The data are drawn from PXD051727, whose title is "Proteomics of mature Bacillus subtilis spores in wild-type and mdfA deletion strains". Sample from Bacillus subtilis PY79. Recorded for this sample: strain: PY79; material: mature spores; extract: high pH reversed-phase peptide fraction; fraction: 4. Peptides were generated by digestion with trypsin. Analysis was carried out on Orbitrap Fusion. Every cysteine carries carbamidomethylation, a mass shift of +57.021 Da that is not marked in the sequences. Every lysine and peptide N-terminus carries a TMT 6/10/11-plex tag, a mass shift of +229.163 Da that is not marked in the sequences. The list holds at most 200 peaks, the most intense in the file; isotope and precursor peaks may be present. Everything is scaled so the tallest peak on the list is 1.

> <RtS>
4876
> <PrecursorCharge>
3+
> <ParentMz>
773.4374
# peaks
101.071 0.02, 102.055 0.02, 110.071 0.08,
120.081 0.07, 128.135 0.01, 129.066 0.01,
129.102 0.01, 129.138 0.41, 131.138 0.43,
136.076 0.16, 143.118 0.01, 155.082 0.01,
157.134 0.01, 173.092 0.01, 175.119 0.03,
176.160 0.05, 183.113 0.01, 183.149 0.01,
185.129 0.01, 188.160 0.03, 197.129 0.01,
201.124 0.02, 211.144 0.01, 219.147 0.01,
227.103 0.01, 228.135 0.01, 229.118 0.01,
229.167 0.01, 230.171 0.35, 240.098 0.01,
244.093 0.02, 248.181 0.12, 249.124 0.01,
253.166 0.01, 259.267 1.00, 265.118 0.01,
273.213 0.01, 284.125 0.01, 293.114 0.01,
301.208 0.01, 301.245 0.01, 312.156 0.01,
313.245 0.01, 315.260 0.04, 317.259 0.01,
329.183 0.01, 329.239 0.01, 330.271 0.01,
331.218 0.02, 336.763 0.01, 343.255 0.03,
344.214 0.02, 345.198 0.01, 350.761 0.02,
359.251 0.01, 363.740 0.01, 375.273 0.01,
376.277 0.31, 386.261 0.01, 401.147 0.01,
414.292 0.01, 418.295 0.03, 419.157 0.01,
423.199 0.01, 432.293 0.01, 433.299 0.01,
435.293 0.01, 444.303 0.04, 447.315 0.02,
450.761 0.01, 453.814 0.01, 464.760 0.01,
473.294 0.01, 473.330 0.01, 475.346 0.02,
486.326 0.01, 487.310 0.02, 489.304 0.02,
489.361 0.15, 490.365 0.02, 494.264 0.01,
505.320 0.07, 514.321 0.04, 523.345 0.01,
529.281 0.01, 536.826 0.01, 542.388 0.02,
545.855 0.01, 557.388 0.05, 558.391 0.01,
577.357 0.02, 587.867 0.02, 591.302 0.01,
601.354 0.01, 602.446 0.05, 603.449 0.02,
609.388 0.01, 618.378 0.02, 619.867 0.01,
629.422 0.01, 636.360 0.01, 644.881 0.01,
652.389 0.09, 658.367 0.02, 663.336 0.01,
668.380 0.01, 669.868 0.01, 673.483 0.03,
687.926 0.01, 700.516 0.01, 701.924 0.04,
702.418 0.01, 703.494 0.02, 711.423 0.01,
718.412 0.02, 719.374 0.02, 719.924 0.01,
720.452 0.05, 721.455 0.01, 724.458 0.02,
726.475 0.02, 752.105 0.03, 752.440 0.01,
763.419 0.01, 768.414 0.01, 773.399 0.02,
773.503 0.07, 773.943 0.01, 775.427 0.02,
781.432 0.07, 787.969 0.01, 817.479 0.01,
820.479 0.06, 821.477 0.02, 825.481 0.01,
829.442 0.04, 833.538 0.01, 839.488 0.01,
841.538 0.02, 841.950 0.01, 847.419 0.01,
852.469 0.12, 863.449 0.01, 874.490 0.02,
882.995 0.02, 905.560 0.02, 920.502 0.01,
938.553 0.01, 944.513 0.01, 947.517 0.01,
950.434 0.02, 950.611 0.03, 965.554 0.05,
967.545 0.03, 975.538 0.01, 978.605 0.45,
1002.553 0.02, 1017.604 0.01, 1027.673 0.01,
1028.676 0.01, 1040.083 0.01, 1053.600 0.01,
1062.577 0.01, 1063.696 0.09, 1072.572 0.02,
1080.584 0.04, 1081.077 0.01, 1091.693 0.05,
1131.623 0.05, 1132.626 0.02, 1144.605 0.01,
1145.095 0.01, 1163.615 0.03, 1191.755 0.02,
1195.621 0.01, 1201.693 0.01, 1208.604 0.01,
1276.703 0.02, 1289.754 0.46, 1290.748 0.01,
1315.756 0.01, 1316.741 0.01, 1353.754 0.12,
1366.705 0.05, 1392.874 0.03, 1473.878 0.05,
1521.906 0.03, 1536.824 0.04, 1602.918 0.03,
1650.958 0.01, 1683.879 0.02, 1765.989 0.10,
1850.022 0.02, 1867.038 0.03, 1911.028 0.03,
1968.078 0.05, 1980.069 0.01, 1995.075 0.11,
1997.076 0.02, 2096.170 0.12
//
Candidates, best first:
1. IKYDIM[+15.9949]DIAEFEK (0.99)
PTMs: oxidation on M6 | Molecular formula: C98[13C]12H175N18[15N]3O30S | Monoisotopic mass: 2317.2848 Da | Mass error: +2.4 ppm | Intensity explained: 47% | Cleavages seen: 12 of 12 | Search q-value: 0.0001 | Protein: Uncharacterized protein YtbQ (ytbQ, P53560) | Location: 71-83 | Taxon: Bacillus subtilis
Assigned peaks: 376.277 = y1, 505.320 = y2, 253.166 = y2^2, 652.389 = y3, 781.432 = y4, 852.469 = y5, 965.554 = y6, 1080.584 = y7, 343.255 = b1, 700.516 = b2, 350.761 = b2^2, 432.293 = b3^2, 978.605 = b4, 1091.693 = b5, 619.867 = b6^2, 1353.754 = b7, 359.251 = y1-NH3, 487.310 = y2-H2O, 763.419 = y4-H2O, 1062.577 = y7-H2O, 1163.615 = y8-CH4SO, 1276.703 = y9-CH4SO, 1289.754 = b7-CH4SO, 668.380 = b7-H2O^2, 1473.878 = b9-CH4SO, 1602.918 = b10-CH4SO, 315.260 = a1, 950.611 = a4, 1063.696 = a5, 752.105 = prec-CH4SO^3, 636.360 = internal KYD, 102.055 = immonium E, 120.081 = immonium F, 136.076 = immonium Y, 230.171 = intact tag, 128.135 = reporter, 129.138 = reporter, 131.138 = reporter, 752.440 = prec-CH4SO^3 iso1, 1290.748 = b7-CH4SO iso1